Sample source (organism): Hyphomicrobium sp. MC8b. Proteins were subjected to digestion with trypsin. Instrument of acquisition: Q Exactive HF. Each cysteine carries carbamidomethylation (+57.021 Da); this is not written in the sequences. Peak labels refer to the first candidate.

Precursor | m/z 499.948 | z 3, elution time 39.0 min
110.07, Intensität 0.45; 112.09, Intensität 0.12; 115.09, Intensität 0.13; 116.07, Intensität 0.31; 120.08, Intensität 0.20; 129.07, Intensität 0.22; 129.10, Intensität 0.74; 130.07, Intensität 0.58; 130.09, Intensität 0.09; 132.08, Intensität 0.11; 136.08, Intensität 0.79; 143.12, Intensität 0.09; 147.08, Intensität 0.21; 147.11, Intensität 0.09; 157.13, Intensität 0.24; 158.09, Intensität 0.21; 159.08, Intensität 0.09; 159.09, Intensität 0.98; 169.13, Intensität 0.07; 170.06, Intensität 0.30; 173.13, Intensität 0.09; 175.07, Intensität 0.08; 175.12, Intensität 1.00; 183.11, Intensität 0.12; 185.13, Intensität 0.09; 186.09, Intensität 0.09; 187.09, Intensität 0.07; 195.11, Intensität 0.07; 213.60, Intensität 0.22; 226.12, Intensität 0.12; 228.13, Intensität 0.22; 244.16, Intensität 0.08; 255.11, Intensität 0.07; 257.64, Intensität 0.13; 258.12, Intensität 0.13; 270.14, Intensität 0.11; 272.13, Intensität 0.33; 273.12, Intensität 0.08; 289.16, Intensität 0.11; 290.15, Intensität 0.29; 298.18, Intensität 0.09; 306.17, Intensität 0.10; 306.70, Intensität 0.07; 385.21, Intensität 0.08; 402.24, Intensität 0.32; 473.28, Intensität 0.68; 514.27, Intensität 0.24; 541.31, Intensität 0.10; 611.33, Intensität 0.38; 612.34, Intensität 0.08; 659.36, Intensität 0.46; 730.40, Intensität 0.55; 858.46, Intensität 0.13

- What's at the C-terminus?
  R = arginine.

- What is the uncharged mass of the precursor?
  First m/z − 1.00728, then × 3: 1496.822 Da.

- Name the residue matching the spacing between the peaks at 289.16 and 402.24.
  The spacing comes out at 113.08. That corresponds to leucine or isoleucine (L/I), residue mass 113.08.

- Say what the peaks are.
  175.12	y1
289.16	y2
402.24	y3
473.28	y4
659.36	y5
730.40	y6
858.46	y7
228.13	b2
541.31	b5
158.09	y1-NH3
272.13	y2-NH3
385.21	y3-NH3
157.13	int. AL-CO
185.13	int. AL
186.09	int. GQ
258.12	int. AW
112.09	immonium R-NH3
159.09	immonium W

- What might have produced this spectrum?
    LNKGQVQAWALNR	0.99

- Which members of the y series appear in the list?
  y1, y2, y3, y4, y5, y6 and y7.

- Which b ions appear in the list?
  b2 and b5.

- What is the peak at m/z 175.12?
  The signal at m/z 175.12 corresponds to y1, namely the last residue (R), charge 1+.